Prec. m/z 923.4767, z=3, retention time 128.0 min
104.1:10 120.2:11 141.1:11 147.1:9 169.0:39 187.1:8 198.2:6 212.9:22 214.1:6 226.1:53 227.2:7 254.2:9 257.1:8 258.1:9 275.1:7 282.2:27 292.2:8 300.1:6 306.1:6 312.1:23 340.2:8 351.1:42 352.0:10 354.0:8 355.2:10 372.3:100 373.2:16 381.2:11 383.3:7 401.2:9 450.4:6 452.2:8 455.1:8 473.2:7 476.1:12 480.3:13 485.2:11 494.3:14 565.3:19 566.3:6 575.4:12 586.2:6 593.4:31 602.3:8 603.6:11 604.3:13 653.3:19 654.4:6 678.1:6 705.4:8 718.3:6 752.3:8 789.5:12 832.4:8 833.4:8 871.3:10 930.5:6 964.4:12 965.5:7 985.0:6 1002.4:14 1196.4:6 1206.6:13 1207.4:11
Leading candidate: MPLEDFVGLFGMPALSVPDVPALPQQ (confidence 0.90)
Modified residues: none
Formula: C128H198N28O36S2
Monoisotopic mass: 2767.3965 Da
Explained intensity: 36%
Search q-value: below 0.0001
Precursor neutral mass: 2767.408 Da
Interpreted peaks:
- 120.2: immonium F
- 147.1: y1
- 257.1: y2-18
- 258.1: y2-17
- 275.1: y2
- 355.2: y3-17
- 372.3: y3
- 373.2: y3 13C
- 485.2: y4
- 575.4: b10^2+
- 586.2: b5
- 653.3: y6
- 654.4: y6 13C
- 752.3: y7
- 832.4: b7
- 871.3: b8-18
- 964.4: y9
- 965.5: y9 13C
- 1002.4: b9
- 1206.6: b11
- 1207.4: b11 13C

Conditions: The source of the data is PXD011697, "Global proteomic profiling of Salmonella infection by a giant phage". Derived from Salmonella phage SPN3US. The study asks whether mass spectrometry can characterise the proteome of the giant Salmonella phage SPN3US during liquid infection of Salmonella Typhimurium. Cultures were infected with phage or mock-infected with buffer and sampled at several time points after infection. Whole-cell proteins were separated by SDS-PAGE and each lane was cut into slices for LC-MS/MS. Sample conditions: material: cells; medium: M9CA medium with glucose. The proteins were cleaved with trypsin. Spectrometer: Orbitrap Fusion Lumos. MS2 resolution: low (0.5 m/z tolerance).